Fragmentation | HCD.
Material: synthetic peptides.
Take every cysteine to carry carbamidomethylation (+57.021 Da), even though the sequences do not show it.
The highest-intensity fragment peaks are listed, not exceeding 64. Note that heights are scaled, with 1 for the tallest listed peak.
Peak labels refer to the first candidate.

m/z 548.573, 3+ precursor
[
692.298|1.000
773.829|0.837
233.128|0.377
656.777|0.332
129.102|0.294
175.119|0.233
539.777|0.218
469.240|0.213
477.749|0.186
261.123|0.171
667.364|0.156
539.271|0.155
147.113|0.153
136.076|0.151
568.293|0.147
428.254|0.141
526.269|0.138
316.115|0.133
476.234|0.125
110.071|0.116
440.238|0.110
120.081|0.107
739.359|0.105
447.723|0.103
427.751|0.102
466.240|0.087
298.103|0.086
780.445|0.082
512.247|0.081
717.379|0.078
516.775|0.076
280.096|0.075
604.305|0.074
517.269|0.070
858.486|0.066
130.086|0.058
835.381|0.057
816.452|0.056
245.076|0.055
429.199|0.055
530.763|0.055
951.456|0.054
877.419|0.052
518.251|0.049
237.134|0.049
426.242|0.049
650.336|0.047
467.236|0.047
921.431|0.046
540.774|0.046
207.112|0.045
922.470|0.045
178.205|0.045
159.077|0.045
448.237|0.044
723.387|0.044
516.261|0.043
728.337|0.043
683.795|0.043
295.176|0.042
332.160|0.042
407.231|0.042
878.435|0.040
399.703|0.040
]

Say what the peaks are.
m/z 175.119: y1 +R
m/z 447.723: y7 2+
m/z 512.247: y8 2+ +E
m/z 656.777: y10 2+ +CE
m/z 692.298: y11 2+ +A
m/z 773.829: y12 2+ +Y
m/z 261.123: b2 +PY
m/z 332.160: b3 +A
m/z 717.379: y6-NH3
m/z 233.128: a2
m/z 120.081: F immonium
m/z 136.076: Y immonium

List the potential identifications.
* PYACEECGQAFRR	99%

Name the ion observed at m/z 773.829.
The m/z 773.829 peak is y12 2+, meaning the last 12 residues (YACEECGQAFRR), charge 2+.